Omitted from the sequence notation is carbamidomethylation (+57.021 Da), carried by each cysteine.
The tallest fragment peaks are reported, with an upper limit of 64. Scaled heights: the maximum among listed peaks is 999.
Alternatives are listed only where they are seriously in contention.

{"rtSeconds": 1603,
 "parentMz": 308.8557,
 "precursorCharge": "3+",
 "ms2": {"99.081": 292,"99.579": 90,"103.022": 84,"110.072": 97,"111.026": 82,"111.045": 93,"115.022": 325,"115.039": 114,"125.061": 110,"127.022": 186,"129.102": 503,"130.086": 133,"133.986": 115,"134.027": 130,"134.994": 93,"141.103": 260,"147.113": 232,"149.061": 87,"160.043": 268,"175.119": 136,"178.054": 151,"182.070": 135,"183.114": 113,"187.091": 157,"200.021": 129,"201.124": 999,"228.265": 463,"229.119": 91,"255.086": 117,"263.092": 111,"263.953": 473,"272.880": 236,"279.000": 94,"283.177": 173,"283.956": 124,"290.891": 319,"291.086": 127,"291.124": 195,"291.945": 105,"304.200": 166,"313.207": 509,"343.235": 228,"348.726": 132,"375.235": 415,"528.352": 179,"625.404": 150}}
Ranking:
1. DLAPGKPVK - 0.99
PTMs: none
Formula: C42H73N11O12
Mass error: +1.4 ppm
Order not shown by the fragments: D1-L2, G5-K6, P7-V8
Assigned peaks:
129.102  y1-18
130.086  y1-17
147.113  y1
201.124  a2
229.119  b2
283.177  internal PGK
313.207  y6^2
343.235  y3
348.726  y7^2
528.352  y5
625.404  y6

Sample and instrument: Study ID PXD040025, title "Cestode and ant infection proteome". Organism(s): Temnothorax nylanderi. The digestion used trypsin. Spectra were recorded on Q Exactive HF using HCD fragmentation.